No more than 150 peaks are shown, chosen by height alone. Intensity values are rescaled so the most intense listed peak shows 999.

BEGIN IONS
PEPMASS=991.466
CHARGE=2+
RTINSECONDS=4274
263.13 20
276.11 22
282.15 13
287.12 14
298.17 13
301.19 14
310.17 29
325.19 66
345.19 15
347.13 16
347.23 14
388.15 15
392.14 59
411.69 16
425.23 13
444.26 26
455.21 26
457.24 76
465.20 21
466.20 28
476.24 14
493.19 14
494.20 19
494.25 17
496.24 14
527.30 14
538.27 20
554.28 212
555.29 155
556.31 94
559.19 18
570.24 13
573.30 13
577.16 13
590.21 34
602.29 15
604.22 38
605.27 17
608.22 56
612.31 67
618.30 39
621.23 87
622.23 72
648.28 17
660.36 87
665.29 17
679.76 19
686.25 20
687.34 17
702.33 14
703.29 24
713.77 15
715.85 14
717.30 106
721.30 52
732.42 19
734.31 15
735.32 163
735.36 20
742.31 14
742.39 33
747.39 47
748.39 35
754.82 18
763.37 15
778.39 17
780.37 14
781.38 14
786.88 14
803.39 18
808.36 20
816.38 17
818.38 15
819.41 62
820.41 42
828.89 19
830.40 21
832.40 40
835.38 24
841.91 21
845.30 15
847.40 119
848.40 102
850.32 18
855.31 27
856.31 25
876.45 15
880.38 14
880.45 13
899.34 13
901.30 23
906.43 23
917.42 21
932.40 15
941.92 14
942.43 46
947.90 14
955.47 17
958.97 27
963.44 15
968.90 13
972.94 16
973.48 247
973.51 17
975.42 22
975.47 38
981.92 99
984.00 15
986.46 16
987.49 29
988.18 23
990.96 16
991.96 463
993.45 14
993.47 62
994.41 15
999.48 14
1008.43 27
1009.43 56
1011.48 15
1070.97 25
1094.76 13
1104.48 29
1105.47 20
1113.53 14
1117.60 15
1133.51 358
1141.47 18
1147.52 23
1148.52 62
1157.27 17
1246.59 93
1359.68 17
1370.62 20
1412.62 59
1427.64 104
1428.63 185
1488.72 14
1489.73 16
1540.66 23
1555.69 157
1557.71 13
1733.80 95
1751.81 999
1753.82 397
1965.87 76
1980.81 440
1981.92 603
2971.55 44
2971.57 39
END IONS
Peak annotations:
310.17 → y2 +YK
457.24 → y3 +F
556.31 → y4 +V
742.39 → y5 +W
1113.53 → y8 +QEN
1370.62 → y10 +PC(cam)
1427.64 → y11 +G
1555.69 → y12 +Q
1751.81 → y14 +PV
941.92 → y15++ +M
612.31 → b6
1733.80 → y14-H2O
538.27 → b5-NH3
1981.92 → parent
325.19 → PVQ internal
Peptide candidates:
1. VMPVQGPC(cam)QENWVFYK	99%
Bond coverage: 10 of 15 | Order not fixed by the main ion series: P3-V4, P7-C8, Q9-N11, Y15-K16

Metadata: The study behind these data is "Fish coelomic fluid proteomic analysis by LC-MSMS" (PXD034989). The peptides come from proteins digested with trypsin. The instrument was timsTOF Pro.